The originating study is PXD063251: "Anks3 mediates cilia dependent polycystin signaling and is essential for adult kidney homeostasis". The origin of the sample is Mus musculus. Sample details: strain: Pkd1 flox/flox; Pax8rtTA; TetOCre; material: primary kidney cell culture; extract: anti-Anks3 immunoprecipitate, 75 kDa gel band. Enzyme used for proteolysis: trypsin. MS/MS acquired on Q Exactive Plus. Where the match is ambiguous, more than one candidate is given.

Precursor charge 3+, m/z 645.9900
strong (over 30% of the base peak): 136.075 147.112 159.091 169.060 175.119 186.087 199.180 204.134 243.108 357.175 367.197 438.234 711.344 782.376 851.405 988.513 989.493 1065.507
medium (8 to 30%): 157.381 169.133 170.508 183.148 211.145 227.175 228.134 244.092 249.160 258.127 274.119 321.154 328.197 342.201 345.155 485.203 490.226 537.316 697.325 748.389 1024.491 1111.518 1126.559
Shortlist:
1. GQGLLDQISNQASWAYGK | 99%
Monoisotopic mass: 1934.9486 Da
Mass error: -0.2 ppm
Backbone bonds with an ion: 10 of 17
Organism: Mus musculus
Order not shown by the fragments: G1-Q2, L4-I8, N10-Q11, S13-W14
Peak annotations:
y1 +K: 147.112
y2 +G: 204.134
y3 +Y: 367.197
y4 +A: 438.234
y6 +SW: 711.344
y7 +A: 782.376
y9 +NQ: 1024.491
y10 +S: 1111.518
b2 +GQ: 186.087
b3 +G: 243.108
b2-NH3: 169.060
internal LL-CO: 199.180
internal LL: 227.175
internal DQ: 244.092
internal SW: 274.119
internal LLD: 342.201
internal ASW: 345.155
internal LDQ: 357.175
immonium Y: 136.075
immonium W: 159.091